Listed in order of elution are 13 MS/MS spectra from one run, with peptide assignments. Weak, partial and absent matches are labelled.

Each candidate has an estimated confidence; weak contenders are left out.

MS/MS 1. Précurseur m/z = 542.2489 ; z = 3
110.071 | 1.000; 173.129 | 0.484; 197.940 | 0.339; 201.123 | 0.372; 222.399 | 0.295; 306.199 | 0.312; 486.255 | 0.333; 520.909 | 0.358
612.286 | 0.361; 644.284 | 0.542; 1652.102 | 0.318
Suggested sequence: VTHHTM(ox)VHEQM(ox)SR [60%]
Ions assigned:
ion	m/z
y(10)++	644.284
b(2)	201.123
y(10)-CH4SO++	612.286
a(2)	173.129
imm H	110.071

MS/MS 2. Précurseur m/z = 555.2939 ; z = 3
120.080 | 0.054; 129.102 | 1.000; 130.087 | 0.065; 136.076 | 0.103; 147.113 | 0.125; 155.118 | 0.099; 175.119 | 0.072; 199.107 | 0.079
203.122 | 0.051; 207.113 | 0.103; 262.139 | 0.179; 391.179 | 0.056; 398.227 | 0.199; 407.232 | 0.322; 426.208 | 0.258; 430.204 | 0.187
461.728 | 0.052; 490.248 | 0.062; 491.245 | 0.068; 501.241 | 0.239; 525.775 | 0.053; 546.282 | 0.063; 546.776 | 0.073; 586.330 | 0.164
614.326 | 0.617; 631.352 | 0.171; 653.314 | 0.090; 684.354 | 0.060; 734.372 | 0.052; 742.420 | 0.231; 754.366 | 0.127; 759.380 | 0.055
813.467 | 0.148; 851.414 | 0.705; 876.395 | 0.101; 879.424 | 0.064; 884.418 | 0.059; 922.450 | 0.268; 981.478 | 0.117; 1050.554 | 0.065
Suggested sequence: RSADALKAPTYVEDK [99%]
Monoisotopic mass: 1662.8577 Da | Precursor mass error: +1.3 ppm | Bond coverage: 11 of 14 | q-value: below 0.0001 | Residues the ladder does not order: R1-D4
Ions assigned:
ion	m/z
y(1)	147.113
y(2)	262.139
y(3)	391.179
y(4)	490.248
y(5)	653.314
y(6)	754.366
y(7)	851.414
y(7)++	426.208
y(8)	922.450
y(8)++	461.728
y(9)	1050.554
y(9)++	525.775
b(4)	430.204
b(5)	501.241
b(6)	614.326
b(7)	742.420
b(8)++	407.232
b(14)++	759.380
y(1)-H2O	129.102
y(1)-NH3	130.087
b(8)-H2O++	398.227
a(6)	586.330
int. PT	199.107
imm Y	136.076

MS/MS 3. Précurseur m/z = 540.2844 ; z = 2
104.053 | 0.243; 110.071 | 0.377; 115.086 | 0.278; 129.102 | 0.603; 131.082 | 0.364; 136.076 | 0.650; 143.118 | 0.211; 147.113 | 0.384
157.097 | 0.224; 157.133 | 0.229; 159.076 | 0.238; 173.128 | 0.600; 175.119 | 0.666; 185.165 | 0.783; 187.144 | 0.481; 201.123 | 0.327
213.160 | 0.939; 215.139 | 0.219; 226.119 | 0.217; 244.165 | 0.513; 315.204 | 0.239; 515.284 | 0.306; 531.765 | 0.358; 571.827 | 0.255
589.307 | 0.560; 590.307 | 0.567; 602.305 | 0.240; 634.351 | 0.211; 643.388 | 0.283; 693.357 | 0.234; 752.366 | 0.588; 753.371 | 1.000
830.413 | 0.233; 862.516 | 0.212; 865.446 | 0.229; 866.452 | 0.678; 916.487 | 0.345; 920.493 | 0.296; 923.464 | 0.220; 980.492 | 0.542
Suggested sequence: VGGTMM(ox)ILNK [90%]; else VGGTM(ox)MILNK [10%]
The doubt is over which residue is modified.
Monoisotopic mass: 1078.5515 Da | Precursor mass error: +2.6 ppm | Bond coverage: 5 of 9 | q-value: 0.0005 | Residues the ladder does not order: T4-M5, M6-N9
Ions assigned under the best match:
ion	m/z
y(1)	147.113
y(5)	634.351
y(7)	866.452
y(8)	923.464
y(9)	980.492
b(2)	157.097
y(9)-CH4SO	916.487
a(2)	129.102
parent-NH3++	531.765
imm M	104.053

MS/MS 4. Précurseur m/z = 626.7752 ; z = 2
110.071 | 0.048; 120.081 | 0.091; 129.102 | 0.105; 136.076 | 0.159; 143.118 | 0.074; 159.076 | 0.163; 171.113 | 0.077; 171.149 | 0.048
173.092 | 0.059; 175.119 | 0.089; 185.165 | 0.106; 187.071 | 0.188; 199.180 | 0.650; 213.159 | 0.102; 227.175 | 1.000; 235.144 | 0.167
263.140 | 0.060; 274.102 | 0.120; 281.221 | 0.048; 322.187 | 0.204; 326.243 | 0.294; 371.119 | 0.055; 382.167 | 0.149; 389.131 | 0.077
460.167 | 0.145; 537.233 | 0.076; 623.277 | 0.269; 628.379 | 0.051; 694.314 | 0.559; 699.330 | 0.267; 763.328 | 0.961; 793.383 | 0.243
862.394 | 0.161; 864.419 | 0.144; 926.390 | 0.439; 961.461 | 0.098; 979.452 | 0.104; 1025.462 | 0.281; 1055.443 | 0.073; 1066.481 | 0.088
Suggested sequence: DASDAVAGEDFR [99%]
Monoisotopic mass: 1251.5368 Da | Precursor mass error: -0.7 ppm | Bond coverage: 8 of 11 | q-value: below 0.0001 | Residues the ladder does not order: D1-A2, G8-D10
Ions assigned:
ion	m/z
y(1)	175.119
y(2)	322.187
y(5)	623.277
y(6)	694.314
y(7)	793.383
y(8)	864.419
y(9)	979.452
y(10)	1066.481
b(2)	187.071
b(3)	274.102
b(4)	389.131
b(5)	460.167
b(4)-H2O	371.119
a(2)	159.076
imm F	120.081
Looks chimeric with: LLVYPENM(ox)EK/2 at m/z 626.32, with b(2) 227.175, b(3) 326.243, y(4) 537.233, y(6) 763.328, y(7) 926.390, y(8) 1025.462

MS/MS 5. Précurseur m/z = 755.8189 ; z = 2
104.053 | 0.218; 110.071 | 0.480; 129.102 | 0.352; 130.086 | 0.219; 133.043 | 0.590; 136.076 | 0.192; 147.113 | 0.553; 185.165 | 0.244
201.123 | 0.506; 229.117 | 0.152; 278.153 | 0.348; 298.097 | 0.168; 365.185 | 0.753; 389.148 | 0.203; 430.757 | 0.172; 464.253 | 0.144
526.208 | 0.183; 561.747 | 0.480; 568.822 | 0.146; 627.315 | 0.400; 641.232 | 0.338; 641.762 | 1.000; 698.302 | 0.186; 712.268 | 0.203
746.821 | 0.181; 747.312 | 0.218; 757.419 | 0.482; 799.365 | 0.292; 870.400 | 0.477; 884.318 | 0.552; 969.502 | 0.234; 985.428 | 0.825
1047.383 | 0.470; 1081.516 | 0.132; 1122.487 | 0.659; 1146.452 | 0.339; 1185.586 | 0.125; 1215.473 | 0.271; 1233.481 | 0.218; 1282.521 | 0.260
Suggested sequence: DIC(cam)HDAGDYVSMK [99%]
Monoisotopic mass: 1509.6228 Da | Precursor mass error: +0.3 ppm | Bond coverage: 11 of 12 | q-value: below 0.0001 | Residues the ladder does not order: G7-D8
Ions assigned:
ion	m/z
y(1)	147.113
y(2)	278.153
y(3)	365.185
y(4)	464.253
y(5)	627.315
y(7)	799.365
y(8)	870.400
y(9)	985.428
y(10)	1122.487
y(10)++	561.747
y(11)	1282.521
y(11)++	641.762
y(12)++	698.302
b(2)	229.117
b(3)	389.148
b(4)	526.208
b(5)	641.232
b(6)	712.268
b(8)	884.318
b(9)	1047.383
b(10)	1146.452
b(11)	1233.481
y(1)-H2O	129.102
y(1)-NH3	130.086
b(11)-H2O	1215.473
a(2)	201.123
parent-NH3++	747.312
int. C(cam)H	298.097
imm M	104.053
imm H	110.071
imm C(cam)	133.043
imm Y	136.076

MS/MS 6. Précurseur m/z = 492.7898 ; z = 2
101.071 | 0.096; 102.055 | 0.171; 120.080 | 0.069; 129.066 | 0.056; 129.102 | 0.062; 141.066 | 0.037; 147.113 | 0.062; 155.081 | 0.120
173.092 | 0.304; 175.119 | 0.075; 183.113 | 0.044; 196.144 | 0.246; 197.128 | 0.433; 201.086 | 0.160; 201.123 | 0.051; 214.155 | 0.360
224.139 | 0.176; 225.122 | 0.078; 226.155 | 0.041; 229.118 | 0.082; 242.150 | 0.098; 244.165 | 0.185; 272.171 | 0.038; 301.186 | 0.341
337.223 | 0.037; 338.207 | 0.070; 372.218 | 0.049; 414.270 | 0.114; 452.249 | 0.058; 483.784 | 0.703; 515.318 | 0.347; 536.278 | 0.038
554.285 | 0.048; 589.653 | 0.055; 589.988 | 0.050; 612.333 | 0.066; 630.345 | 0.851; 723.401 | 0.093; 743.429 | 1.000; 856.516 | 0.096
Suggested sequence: QLLDTLGPK [99%]
Monoisotopic mass: 983.5651 Da | Precursor mass error: -0.1 ppm | Bond coverage: 8 of 8 | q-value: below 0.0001 | Residues the ladder does not order: none
Ions assigned:
ion	m/z
y(1)	147.113
y(2)	244.165
y(3)	301.186
y(4)	414.270
y(5)	515.318
y(6)	630.345
y(7)	743.429
y(7)++	372.218
y(8)	856.516
b(2)	242.150
y(1)-H2O	129.102
y(2)-H2O	226.155
y(6)-H2O	612.333
b(2)-H2O	224.139
b(2)-NH3	225.122
b(3)-H2O	337.223
b(3)-NH3	338.207
b(4)-H2O	452.249
b(5)-NH3	554.285
b(7)-H2O	723.401
a(1)	101.071
a(2)	214.155
parent-H2O++	483.784
int. GP	155.081
int. LD-CO	201.123
int. LD	229.118

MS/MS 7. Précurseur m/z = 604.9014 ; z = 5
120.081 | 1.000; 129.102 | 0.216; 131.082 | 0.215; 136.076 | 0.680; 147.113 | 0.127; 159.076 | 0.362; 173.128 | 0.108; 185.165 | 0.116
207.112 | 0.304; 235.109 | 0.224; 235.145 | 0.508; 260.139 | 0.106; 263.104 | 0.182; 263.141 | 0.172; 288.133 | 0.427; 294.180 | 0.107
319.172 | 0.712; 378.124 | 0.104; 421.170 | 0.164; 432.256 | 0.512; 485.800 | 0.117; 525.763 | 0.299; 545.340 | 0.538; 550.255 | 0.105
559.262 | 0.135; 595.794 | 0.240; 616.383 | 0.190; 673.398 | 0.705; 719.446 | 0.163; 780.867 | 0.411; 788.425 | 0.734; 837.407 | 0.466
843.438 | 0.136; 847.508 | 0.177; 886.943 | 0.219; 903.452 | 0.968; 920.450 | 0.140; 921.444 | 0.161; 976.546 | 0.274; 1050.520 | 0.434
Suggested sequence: YVDGKPSEATSIVLSTQHLDESWDSKK [60%]
Ions assigned:
ion	m/z
y(1)	147.113
y(13)++	780.867
y(14)++	837.407
y(15)++	886.943
b(2)	263.141
y(1)-H2O	129.102
b(11)-H2O++	559.262
a(2)	235.145
imm Y	136.076
Looks chimeric with: GTFDDGALLGSR/2 at m/z 604.80, with b(2) 159.076, y(3) 319.172, b(4) 421.170, y(4) 432.256, y(5) 545.340, y(7) 673.398, y(8) 788.425, y(9) 903.452, y(10) 1050.520

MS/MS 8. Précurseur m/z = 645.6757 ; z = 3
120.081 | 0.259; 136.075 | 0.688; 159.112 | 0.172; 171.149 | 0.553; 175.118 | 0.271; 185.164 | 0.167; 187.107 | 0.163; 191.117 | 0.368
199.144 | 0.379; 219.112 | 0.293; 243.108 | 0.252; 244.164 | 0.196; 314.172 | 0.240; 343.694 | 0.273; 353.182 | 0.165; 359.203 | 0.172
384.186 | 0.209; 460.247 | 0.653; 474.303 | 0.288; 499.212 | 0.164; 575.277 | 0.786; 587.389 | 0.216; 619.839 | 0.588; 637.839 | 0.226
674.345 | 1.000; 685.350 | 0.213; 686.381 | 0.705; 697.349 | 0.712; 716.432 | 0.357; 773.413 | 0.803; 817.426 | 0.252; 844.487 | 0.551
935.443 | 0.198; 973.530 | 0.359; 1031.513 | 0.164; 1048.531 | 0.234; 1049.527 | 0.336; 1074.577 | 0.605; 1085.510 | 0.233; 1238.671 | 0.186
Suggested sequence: VVDPTGQPPGTIVVDTPSR [99%]
Monoisotopic mass: 1934.0109 Da | Precursor mass error: -2.9 ppm | Bond coverage: 10 of 18 | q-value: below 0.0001 | Residues the ladder does not order: P4-Q7, P8-T11, P17-S18
Ions assigned:
ion	m/z
y(1)	175.118
y(3)	359.203
y(4)	460.247
y(5)	575.277
y(6)	674.345
y(7)	773.413
y(12)	1238.671
y(12)++	619.839
b(2)	199.144
b(3)	314.172
b(7)	697.349
b(11)	1049.527
b(11)-H2O	1031.513
a(2)	171.149
int. PPGT	353.182
int. PTGQ	384.186

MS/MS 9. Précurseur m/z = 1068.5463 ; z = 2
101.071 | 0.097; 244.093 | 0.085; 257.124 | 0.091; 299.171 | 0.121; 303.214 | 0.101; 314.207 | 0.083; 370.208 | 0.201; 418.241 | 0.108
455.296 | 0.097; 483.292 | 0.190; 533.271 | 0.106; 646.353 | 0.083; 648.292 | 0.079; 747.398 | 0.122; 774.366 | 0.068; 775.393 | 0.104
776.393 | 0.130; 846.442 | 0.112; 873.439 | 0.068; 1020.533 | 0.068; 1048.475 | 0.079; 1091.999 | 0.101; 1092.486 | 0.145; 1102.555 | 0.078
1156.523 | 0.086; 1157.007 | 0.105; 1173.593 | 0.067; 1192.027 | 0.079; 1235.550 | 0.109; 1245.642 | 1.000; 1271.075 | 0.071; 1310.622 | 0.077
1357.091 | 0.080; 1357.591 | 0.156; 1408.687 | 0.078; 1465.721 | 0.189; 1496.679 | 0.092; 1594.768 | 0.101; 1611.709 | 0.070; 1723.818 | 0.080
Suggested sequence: LVTVEEGYPQSSVGTEIATR [90%]
Monoisotopic mass: 2135.0746 Da | Precursor mass error: +1.6 ppm | Bond coverage: 7 of 19 | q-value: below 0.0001 | Residues the ladder does not order: L1-T3, G7-Y8, P9-Q10, S11-V13, G14-R20
Ions assigned:
ion	m/z
y(7)	747.398
y(10)	1020.533
y(12)	1245.642
y(14)	1465.721
y(15)	1594.768
y(16)	1723.818
b(3)	314.207
b(8)-H2O	873.439
imm Q	101.071

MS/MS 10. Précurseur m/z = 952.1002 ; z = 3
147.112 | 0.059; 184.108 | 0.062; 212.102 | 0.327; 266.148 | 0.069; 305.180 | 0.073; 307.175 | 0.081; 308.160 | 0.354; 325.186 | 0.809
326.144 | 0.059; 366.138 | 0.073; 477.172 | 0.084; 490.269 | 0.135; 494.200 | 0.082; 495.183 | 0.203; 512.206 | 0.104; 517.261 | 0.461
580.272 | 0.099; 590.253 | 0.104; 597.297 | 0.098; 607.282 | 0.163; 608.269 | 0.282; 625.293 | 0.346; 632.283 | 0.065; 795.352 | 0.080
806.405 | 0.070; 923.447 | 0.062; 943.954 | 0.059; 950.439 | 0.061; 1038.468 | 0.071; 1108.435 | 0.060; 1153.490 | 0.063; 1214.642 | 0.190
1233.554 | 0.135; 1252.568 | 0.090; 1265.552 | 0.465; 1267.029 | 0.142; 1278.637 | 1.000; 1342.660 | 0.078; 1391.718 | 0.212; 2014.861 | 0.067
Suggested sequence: NPIPPTM(ox)WSYNDAVVDDKYDPDASK [90%]
Monoisotopic mass: 2853.2803 Da | Precursor mass error: -0.5 ppm | Bond coverage: 11 of 24 | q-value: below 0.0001 | Residues the ladder does not order: N1-P2, P4-V14, P21-D22, A23-S24
Ions assigned:
ion	m/z
y(1)	147.112
y(3)	305.180
y(5)	517.261
y(6)	632.283
y(7)	795.352
y(8)	923.447
y(9)	1038.468
y(10)	1153.490
y(11)	1252.568
y(22)++	1265.552
b(2)	212.102
b(3)	325.186
y(22)-CH4SO++	1233.554
b(3)-H2O	307.175
b(3)-NH3	308.160
b(22)-NH3++	1267.029
a(2)	184.108
Looks chimeric with: GGPNGELPEVFTNTPM(ox)VK/2 at m/z 951.97, with b(4) 326.144, y(4) 490.269, b(6) 512.206, b(7) 625.293, y(7) 806.405, y(11) 1278.637, y(12) 1391.718

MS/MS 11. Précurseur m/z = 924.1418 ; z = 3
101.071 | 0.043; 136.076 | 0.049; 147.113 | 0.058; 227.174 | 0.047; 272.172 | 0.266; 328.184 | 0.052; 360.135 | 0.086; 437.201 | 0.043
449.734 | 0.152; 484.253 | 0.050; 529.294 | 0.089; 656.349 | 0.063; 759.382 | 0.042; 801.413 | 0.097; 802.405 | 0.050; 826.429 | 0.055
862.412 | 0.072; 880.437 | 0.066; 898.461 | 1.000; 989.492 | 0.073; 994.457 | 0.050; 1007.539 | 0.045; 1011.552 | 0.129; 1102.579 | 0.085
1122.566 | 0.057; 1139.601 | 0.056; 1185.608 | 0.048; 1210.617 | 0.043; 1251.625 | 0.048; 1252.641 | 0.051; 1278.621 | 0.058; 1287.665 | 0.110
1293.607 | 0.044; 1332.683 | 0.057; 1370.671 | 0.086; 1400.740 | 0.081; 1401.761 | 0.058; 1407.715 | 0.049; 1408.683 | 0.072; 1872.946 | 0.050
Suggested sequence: KTGIEPEAYLGQIC(cam)AQLPPSALEER [90%]
Monoisotopic mass: 2769.4007 Da | Precursor mass error: +1.0 ppm | Bond coverage: 10 of 24 | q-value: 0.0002 | Residues the ladder does not order: K1-E5, P6-A8, G11-Q12, C14-A15, P19-R25
Ions assigned:
ion	m/z
y(7)	801.413
y(8)	898.461
y(8)++	449.734
y(9)	1011.552
y(10)	1139.601
y(12)	1370.671
b(5)	529.294
b(8)	826.429
b(9)	989.492
b(10)	1102.579
b(12)	1287.665
b(13)	1400.740
b(16)++	880.437
b(17)	1872.946
int. C(cam)AQ	360.135
imm Q	101.071
imm Y	136.076

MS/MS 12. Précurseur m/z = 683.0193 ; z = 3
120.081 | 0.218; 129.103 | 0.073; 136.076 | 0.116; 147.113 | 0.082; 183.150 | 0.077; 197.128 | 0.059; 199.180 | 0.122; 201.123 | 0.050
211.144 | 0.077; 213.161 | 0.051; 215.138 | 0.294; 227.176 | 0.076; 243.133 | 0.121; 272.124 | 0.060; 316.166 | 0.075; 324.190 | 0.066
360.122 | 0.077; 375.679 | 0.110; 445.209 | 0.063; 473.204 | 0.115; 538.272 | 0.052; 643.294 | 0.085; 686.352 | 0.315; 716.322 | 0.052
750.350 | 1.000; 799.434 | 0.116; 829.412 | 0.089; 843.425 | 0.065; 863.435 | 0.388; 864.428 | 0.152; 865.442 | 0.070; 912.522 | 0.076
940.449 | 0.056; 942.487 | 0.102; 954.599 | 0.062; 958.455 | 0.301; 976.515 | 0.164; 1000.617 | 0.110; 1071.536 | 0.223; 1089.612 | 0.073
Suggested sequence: EIVGDEPFALLLPDMIM(ox)K [45%]; else EIVGDEPFALLLPDM(ox)IMK [40%]
The doubt is over which residue is modified.
Ions assigned under the best match:
ion	m/z
y(1)	147.113
y(4)	538.272
y(6)	750.350
y(6)++	375.679
y(7)	863.435
y(8)	976.515
y(9)	1089.612
b(2)	243.133
b(6)	643.294
b(9)	958.455
b(10)	1071.536
y(1)-H2O	129.103
y(6)-CH4SO	686.352
y(7)-CH4SO	799.434
y(8)-CH4SO	912.522
b(3)-H2O	324.190
b(9)-H2O	940.449
a(2)	215.138
int. LP-CO	183.150
int. LL-CO	199.180
int. LP	211.144
int. IV	213.161
int. LL	227.176
int. VGD	272.124
int. PFA	316.166
int. EPFA	445.209
imm F	120.081

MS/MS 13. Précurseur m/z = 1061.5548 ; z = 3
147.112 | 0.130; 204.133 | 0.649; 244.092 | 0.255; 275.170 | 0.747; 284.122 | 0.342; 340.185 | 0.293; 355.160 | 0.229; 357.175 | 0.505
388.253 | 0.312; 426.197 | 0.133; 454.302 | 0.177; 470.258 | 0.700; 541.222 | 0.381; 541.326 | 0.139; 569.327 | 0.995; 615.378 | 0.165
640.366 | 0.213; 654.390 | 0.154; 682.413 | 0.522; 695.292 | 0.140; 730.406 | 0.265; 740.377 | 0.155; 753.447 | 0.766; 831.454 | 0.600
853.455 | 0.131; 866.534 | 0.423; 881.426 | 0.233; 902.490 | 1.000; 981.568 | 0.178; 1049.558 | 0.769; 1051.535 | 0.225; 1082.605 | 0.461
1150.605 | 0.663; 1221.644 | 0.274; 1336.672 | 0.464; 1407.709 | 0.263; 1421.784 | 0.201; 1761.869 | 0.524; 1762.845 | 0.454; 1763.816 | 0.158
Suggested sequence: DAGLLVIALDTPLEPADAADATFATDNLLAGK [99%]
Monoisotopic mass: 3181.6394 Da | Precursor mass error: +1.0 ppm | Bond coverage: 22 of 31 | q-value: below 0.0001 | Residues the ladder does not order: D1-G3, D10-T11, P12-E14, P15-A18, N27-L28
Ions assigned:
ion	m/z
y(1)	147.112
y(2)	204.133
y(3)	275.170
y(4)	388.253
y(6)	615.378
y(7)	730.406
y(8)	831.454
y(9)	902.490
y(10)	1049.558
y(11)	1150.605
y(12)	1221.644
y(13)	1336.672
y(14)	1407.709
y(18)	1761.869
y(18)++	881.426
b(3)	244.092
b(4)	357.175
b(5)	470.258
b(6)	569.327
b(7)	682.413
b(8)	753.447
b(9)	866.534
b(11)	1082.605
b(14)	1421.784
int. PAD	284.122
int. PLE	340.185
int. PADA	355.160
int. PADAA	426.197
int. PADAAD	541.222

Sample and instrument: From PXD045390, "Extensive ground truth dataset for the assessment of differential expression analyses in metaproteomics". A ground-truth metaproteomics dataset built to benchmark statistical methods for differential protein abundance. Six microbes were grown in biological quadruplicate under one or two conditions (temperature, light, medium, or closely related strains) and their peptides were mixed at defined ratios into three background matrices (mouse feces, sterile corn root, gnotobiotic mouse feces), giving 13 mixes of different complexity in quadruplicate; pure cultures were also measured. enzyme=trypsin. The instrument in this experiment was Orbitrap Exploris 480; ions were fragmented by HCD.